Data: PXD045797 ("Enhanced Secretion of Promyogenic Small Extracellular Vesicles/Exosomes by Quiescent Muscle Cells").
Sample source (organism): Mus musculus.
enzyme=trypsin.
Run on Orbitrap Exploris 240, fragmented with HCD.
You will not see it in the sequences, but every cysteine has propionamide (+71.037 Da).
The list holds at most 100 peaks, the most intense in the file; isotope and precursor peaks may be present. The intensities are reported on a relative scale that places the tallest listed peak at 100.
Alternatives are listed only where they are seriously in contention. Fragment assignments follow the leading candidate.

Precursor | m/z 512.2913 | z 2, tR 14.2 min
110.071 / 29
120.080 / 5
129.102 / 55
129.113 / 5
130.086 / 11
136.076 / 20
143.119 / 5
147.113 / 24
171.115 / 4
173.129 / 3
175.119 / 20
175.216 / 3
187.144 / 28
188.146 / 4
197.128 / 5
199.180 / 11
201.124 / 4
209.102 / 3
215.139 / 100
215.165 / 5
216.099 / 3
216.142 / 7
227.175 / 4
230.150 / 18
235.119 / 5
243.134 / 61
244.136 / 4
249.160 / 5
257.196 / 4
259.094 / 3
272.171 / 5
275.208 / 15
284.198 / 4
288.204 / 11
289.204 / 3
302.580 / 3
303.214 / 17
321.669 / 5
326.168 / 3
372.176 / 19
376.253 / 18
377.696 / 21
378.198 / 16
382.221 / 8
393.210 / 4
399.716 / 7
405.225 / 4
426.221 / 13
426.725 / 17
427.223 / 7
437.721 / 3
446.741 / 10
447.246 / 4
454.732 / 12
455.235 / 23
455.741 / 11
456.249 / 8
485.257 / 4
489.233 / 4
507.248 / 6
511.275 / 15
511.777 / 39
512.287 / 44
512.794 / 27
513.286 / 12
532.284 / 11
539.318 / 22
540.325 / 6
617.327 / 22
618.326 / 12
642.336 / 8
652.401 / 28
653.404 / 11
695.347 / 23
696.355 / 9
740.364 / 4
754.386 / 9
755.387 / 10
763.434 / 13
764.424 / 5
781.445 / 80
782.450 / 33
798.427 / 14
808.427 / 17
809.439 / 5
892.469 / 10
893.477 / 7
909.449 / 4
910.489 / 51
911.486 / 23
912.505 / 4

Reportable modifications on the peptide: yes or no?
None.

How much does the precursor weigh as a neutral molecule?
In daltons, 1022.568, from (m/z − 1.00728) × 2.

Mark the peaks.
129.102 is y1-H2O, 130.086 is y1-NH3, 136.076 is immonium Y, 147.113 is y1, 215.139 is a2, 216.142 is a2 M+1, 230.150 is int. TK, 243.134 is b2, 244.136 is b2 M+1, 257.196 is y2-H2O, 259.094 is int. EE, 275.208 is y2, 372.176 is b3, 376.253 is y3, 382.221 is y6-H2O(2+), 393.210 is int. YTK, 446.741 is y7-H2O(2+), 447.246 is y7-H2O(2+) M+1, 485.257 is b4, 507.248 is int. ELYT, 512.287 is p(2+), 539.318 is y4, 540.325 is y4 M+1, 652.401 is y5, 653.404 is y5 M+1, 763.434 is y6-H2O, 764.424 is y6-NH3, 781.445 is y6, 782.450 is y6 M+1, 892.469 is y7-H2O, 893.477 is y7-H2O M+1, 910.489 is y7, 911.486 is y7 M+1

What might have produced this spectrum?
1. LEELYTKK, 99%

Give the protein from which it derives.
26S proteasome non-ATPase regulatory subunit 13 (Psmd13, Q9WVJ2), residues 25 to 32.